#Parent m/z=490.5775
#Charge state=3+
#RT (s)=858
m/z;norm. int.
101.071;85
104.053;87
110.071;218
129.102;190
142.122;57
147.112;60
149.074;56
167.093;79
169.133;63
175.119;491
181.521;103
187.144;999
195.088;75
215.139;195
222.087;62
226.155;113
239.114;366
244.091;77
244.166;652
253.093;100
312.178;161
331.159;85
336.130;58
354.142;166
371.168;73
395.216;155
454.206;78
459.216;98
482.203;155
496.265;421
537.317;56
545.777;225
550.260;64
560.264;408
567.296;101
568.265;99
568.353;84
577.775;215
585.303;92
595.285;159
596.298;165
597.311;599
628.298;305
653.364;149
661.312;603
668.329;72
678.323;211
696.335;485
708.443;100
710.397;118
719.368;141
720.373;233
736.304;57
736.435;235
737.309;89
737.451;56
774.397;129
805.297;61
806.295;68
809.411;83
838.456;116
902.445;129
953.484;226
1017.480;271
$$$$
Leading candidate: TLTHDQITTM[+15.9949]HR
Conf.: 99%
Next best: none in contention
PTMs: oxidation on M10
Elemental formula: C60H100N20O21S
Monoisotopic mass: 1468.7093 Da
Explained intensity: 70%
Bonds covered: 10 of 11
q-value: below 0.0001
Protein: Rhoptry metalloprotease toxolysin TLN1 (TLN1, S8G9G0)
Residues: 776-787
Species: Toxoplasma gondii
Measured neutral mass: 1468.711 Da
Ion assignments:
y1	175.119
y2	312.178
y3	459.216
y4	560.264
y5	661.312
y5^2	331.159
y6	774.397
y7	902.445
y8	1017.480
y9^2	577.775
y10^2	628.298
b2	215.139
b6	696.335
b7	809.411
y3-64	395.216
y4-64	496.265
y5-64	597.311
y6-64	710.397
y7-64	838.456
y8-64	953.484
y9-64^2	545.777
y10-64^2	596.298
b5-18	550.260
b6-18	678.323
a2	187.144
int. TH	239.114
int. DQ	244.091
int. HD	253.093
int. THD-18	336.130
int. THD	354.142
int. THDQ	482.203
imm Q	101.071
imm M	104.053
imm H	110.071

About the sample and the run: Organism: Toxoplasma gondii ME49. The study asks how formin 1 (FRM1) in Toxoplasma gondii is positioned at the parasite apex and regulated during the switch from intracellular replication to motility. Proteins bound to beads, likely co-purifying with FRM1, were identified by mass spectrometry; this revealed a complex with a protein methyltransferase. Sample details: strain: ME49; extract: in-gel tryptic digest. The proteins were cleaved with trypsin. For these measurements the instrument was Orbitrap Eclipse.